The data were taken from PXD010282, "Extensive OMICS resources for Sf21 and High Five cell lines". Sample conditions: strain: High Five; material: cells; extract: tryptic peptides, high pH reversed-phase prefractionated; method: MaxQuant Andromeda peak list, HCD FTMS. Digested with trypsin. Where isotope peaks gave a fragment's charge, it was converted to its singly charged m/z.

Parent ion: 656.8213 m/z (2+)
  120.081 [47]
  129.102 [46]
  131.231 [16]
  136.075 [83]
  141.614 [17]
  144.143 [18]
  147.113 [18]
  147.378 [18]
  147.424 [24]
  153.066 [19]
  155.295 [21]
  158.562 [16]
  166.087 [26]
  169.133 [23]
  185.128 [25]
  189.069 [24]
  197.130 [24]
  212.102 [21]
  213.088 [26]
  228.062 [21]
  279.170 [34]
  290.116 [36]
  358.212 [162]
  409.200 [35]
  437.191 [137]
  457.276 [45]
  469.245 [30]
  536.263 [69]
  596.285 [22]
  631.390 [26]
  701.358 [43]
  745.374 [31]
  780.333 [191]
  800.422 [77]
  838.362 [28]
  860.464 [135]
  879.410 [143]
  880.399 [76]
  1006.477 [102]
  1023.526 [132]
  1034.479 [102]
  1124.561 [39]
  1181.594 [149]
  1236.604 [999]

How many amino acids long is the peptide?
A total of 11 residues.

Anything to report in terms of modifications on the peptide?
No, none.

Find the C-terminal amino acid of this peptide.
Phenylalanine, symbol F.

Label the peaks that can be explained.
166.087 [y1 +F]; 279.170 [y2 +I]; 631.390 [y5 +RPV]; 860.464 [y7 +ND]; 1023.526 [y8 +Y]; 1124.561 [y9 +T]; 1181.594 [y10 +G]; 189.069 [b2 +MG]; 290.116 [b3 +T]; 838.362 [b7]; 1034.479 [b9 +PV]; 1006.477 [a9]; 120.081 [imm F]; 136.075 [imm Y]

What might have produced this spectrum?
MGTYNDRPVIF, probability 0.99